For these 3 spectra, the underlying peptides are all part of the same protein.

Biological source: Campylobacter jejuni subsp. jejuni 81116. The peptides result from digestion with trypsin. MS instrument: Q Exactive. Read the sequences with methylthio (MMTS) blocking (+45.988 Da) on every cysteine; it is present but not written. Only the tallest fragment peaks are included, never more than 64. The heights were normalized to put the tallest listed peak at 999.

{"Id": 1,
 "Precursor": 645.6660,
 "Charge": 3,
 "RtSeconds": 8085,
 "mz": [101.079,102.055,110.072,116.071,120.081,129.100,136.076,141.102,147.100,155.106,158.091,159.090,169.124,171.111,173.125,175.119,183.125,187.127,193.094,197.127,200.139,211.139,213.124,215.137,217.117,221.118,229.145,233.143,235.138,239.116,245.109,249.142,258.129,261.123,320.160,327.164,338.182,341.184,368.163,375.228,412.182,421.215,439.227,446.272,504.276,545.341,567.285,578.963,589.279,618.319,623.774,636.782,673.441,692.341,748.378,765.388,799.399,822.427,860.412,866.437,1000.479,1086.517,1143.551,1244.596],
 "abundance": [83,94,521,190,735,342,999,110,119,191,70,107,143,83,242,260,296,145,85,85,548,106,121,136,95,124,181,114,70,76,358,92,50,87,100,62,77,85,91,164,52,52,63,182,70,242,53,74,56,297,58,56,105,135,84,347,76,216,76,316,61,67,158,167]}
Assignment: SLHTLFGDELCKVASLR
Reliability: secure, 99%
Could also be: none close
Interpreted peaks: Imm-E at 102.06, Imm-H at 110.07, Imm-F at 120.08, y1-NH3 at 158.09, y1 at 175.12, b3 at 338.18, b6-H2O++ at 341.18, y3 at 375.23, b4-H2O at 421.22, b4 at 439.23, y4 at 446.27, y5 at 545.34, y15+++ at 578.96, y6 at 673.44, y12++ at 692.34, y14++ at 799.40, y7 at 822.43, b9 at 1000.48

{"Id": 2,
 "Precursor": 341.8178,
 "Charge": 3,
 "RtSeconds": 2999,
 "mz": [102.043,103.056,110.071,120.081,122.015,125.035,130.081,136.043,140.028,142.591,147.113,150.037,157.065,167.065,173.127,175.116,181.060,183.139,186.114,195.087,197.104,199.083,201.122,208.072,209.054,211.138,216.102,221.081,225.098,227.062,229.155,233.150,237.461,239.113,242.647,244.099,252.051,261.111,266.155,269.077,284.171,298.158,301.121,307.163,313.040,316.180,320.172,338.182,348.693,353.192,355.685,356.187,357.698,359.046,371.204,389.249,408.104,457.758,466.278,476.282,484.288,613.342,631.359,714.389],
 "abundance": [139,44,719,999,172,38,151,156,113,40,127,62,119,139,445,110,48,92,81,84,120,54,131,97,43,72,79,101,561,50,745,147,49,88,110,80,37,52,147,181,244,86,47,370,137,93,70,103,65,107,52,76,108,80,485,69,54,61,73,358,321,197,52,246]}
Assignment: NECFLSHK
Reliability: secure, 99%
Could also be: none close
Interpreted peaks: Imm-H at 110.07, Imm-F at 120.08, y2++ at 142.59, y1 at 147.11, y4++ at 242.65, y2 at 284.17, y5++ at 316.18, internal-LSH-H2O at 320.17, internal-LSH at 338.18, y3-H2O at 353.19, y3 at 371.20, y4-H2O at 466.28, y4 at 484.29, y5-H2O at 613.34, y5 at 631.36

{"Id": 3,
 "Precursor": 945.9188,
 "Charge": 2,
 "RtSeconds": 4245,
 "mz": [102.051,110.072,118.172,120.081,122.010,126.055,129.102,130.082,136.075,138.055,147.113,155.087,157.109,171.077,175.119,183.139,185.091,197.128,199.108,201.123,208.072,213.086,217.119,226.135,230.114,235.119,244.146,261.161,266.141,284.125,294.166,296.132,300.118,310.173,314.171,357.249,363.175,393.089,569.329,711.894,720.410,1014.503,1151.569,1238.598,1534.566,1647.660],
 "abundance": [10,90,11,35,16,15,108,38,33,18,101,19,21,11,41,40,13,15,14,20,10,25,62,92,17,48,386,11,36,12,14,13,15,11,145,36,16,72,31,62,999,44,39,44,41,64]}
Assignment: NECFLSHKDDSPDLPK
Reliability: secure, 99%
Could also be: none close
Interpreted peaks: Imm-H at 110.07, Imm-F at 120.08, y1-H2O at 129.10, y1 at 147.11, y3 at 357.25, b3 at 393.09, y5 at 569.33, y9 at 1014.50, y10 at 1151.57, y11 at 1238.60

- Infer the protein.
  Albumin (ALB, P02769, Bos taurus).

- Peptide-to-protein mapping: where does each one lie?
  SLHTLFGDELCKVASLR (89-105), NECFLSHK (123-130), NECFLSHKDDSPDLPK (123-138).

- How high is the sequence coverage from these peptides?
  Coverage = 33/607 residues = 5%.